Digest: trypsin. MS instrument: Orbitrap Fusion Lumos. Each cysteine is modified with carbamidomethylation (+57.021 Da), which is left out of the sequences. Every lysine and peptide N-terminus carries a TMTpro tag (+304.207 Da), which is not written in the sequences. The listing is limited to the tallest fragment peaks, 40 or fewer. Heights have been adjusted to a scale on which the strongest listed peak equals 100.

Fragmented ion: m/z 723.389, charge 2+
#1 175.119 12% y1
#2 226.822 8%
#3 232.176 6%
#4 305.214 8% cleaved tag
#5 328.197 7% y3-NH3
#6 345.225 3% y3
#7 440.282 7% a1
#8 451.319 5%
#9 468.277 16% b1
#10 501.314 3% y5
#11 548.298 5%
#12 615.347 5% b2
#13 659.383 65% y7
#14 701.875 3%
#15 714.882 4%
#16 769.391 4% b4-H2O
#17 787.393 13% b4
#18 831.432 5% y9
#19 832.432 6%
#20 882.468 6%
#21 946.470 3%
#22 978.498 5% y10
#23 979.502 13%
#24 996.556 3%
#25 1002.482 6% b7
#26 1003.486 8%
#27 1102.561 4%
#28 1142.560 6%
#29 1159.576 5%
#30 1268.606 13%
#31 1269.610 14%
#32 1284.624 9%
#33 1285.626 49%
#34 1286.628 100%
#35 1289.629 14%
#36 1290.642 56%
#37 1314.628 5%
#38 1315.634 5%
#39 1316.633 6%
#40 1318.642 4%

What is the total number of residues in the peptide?
11 residues in total.

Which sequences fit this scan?
YFGDGTGVGLR - 99%

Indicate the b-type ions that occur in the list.
b1, b2, b4 and b7.

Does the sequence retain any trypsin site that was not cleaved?
No.